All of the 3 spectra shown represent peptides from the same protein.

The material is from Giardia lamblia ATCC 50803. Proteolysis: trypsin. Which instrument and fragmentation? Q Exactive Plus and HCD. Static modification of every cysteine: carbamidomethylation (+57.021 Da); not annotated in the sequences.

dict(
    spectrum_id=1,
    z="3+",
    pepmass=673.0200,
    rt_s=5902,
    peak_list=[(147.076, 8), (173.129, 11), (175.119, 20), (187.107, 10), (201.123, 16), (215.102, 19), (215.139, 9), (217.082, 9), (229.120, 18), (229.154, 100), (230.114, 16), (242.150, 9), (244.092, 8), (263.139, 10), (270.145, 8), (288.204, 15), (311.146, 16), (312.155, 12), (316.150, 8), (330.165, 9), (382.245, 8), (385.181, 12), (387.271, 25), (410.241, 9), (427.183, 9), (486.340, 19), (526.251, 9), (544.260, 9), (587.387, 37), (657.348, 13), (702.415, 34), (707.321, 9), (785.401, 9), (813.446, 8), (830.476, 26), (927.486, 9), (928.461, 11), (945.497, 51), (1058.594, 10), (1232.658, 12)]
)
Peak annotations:
175.119	y1+
288.204	y2+
387.271	y3+
486.340	y4+
587.387	y5+
702.415	y6+
830.476	y7+
945.497	y8+
1058.594	y9+
1232.658	y11+
215.102	b2+
544.260	b5+
657.348	b6+
785.401	b7+
813.446	y7-NH3+
927.486	y8-H2O+
526.251	b5-H2O+
187.107	a2+
173.129	SI-CO internal
201.123	SI internal
215.139	TL internal
217.082	DT internal
229.120	DL internal
242.150	LQ internal
244.092	DQ internal
312.155	LDT-H2O internal
316.150	SID internal
330.165	LDT internal
Top hit: VDLDTLQSSIDQDTVVLR
Match confidence: 99%
Other possibilities: n/a

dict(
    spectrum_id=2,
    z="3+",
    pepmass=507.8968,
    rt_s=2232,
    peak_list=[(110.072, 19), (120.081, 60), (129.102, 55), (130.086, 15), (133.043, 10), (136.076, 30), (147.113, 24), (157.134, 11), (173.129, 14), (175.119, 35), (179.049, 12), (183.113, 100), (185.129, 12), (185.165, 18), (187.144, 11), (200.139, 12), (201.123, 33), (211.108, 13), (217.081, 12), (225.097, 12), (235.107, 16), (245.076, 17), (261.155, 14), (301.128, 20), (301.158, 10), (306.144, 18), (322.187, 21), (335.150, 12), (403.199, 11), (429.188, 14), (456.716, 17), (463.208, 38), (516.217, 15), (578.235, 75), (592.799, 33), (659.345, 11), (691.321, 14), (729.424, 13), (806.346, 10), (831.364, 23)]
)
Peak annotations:
175.119	y1+
335.150	y2+
463.208	y3+
578.235	y4+
691.321	y5+
806.346	y6+
301.128	b2+
429.188	b3+
516.217	b4+
831.364	b7+
110.072	imm. H
133.043	imm. C(cam)
136.076	imm. Y
Top hit: YHQSLSDIDQCR
Match confidence: 99%
Other possibilities: n/a

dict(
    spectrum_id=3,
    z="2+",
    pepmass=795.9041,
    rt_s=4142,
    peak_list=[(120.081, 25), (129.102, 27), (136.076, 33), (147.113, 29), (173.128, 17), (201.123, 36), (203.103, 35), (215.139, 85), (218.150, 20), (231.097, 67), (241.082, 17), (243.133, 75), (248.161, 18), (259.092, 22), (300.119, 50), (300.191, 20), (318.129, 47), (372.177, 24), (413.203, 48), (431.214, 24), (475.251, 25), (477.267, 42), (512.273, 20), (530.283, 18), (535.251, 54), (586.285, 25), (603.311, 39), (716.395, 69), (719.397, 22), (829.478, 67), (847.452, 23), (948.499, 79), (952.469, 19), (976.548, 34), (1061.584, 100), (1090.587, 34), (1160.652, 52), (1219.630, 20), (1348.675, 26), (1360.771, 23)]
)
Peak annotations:
147.113	y1+
218.150	y2+
475.251	y4+
603.311	y5+
716.395	y6+
829.478	y7+
976.548	y8+
1090.587	y9+
1219.630	y10+
1348.675	y11+
243.133	b2+
372.177	b3+
129.102	y1-H2O+
201.123	y2-NH3+
586.285	y5-NH3+
215.139	a2+
231.097	EE-CO internal
241.082	EE-H2O internal
259.092	EE internal
120.081	imm. F
Top hit: LEEENFLLQQEAK
Match confidence: 99%
Other possibilities: n/a

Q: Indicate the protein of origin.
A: Uncharacterized protein (GL50803_0022806, A8B6T9, Giardia intestinalis).

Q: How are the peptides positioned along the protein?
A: LEEENFLLQQEAK (24-36), YHQSLSDIDQCR (66-77), VDLDTLQSSIDQDTVVLR (78-95).

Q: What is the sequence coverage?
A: Covered residues: 43/334 (13%).